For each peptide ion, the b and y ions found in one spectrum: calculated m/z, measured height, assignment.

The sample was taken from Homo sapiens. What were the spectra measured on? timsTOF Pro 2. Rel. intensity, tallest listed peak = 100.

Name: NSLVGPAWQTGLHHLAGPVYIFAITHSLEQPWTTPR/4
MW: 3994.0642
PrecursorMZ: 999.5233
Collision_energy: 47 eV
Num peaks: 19
315.166 53 b3
373.219 61 y3
414.235 51 b4
471.256 17 b5
726.865 63 y12 2+
757.399 38 y6
806.423 29 b15 2+
885.458 28 y7
892.460 100 y15 2+
1014.500 53 y8
1157.105 52 y20 2+
1192.624 44 y21 2+
1214.616 38 y10
1215.640 12 b23 2+
1224.637 33 b12
1249.166 52 y22 2+
1351.675 30 y11
1498.755 21 b14
1636.844 30 y14

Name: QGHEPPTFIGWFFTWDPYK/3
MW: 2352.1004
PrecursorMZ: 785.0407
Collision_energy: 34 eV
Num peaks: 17
407.229 86 y3
447.709 96 b8 2+
478.729 100 y7 2+
522.256 34 y4
625.801 69 b11 2+
708.335 64 y5
809.383 30 y6
894.410 47 b8
956.451 87 y7
973.947 62 b16 2+
1007.495 49 b9
1015.988 8 y16 2+
1022.473 61 b17 2+
1064.516 59 b10
1103.520 45 y8
1289.599 46 y9
1346.620 63 y10

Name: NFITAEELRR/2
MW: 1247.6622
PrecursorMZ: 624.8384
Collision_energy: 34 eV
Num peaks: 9
262.119 100 b2
375.203 59 b3
444.304 87 y3
573.347 36 y4
676.330 53 b6
702.389 40 y5
773.426 54 y6
874.474 17 y7
987.558 41 y8

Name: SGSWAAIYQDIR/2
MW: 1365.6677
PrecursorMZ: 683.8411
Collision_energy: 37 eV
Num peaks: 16
232.093 16 b3
288.203 28 y2
403.230 9 y3
418.172 7 b4
489.209 15 b5
531.289 28 y4
560.246 13 b6
673.330 15 b7
694.352 100 y5
807.436 32 y6
836.394 11 b8
878.473 46 y7
949.510 52 y8
1135.589 5 y9
1222.621 8 y10
1279.643 8 y11

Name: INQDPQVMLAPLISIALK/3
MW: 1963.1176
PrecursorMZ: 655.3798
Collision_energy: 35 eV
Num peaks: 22
260.197 18 y2
331.234 30 y3
356.193 28 b3
379.263 16 y7 2+
427.789 31 y8 2+
444.318 6 y4
463.308 45 y9 2+
471.220 10 b4
531.350 31 y5
568.273 29 b5
644.434 20 y6
696.331 33 b6
747.460 21 y14 2+
757.518 20 y7
795.400 33 b7
854.571 100 y8
925.608 27 y9
926.440 22 b8
1038.692 2 y10
1039.524 14 b9
1110.561 12 b10
1169.733 26 y11

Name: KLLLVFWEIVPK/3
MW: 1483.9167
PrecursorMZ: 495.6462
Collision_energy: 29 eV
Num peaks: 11
244.166 58 y2
343.234 39 y3
456.318 56 y4
468.354 66 b4
567.423 100 b5
585.361 51 y5
714.491 41 b6
771.440 43 y6
900.571 51 b7
918.508 68 y7
1029.613 57 b8

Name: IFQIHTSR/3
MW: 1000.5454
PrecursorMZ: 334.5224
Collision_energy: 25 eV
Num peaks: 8
250.632 23 y4 2+
262.151 21 y2
363.199 41 y3
389.218 15 b3
444.738 41 y7 2+
500.258 91 y4
613.342 100 y5
741.400 23 y6

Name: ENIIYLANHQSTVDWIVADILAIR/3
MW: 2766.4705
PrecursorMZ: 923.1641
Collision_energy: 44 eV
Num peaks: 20
244.093 100 b2
357.177 33 b3
359.240 77 y3
470.261 48 b4
472.324 55 y4
585.408 57 y5
633.324 39 b5
700.435 48 y6
771.472 95 y7
799.894 57 b14 2+
870.541 91 y8
919.002 79 y16 2+
976.023 95 y17 2+
983.625 49 y9
999.010 31 b17 2+
1011.542 37 y18 2+
1206.158 52 y21 2+
1262.700 69 y22 2+
1284.731 25 y11
1598.781 41 b14

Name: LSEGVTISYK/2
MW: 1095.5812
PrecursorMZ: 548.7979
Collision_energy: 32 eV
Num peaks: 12
310.176 23 y2
387.187 29 b4
397.208 37 y3
486.256 18 b5
510.292 21 y4
587.304 21 b6
611.340 100 y5
710.408 31 y6
767.430 31 y7
787.420 13 b8
896.472 92 y8
983.504 86 y9

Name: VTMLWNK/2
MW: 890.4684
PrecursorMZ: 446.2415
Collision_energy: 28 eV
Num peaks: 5
261.156 42 y2
447.235 84 y3
560.319 61 y4
691.360 30 y5
792.407 100 y6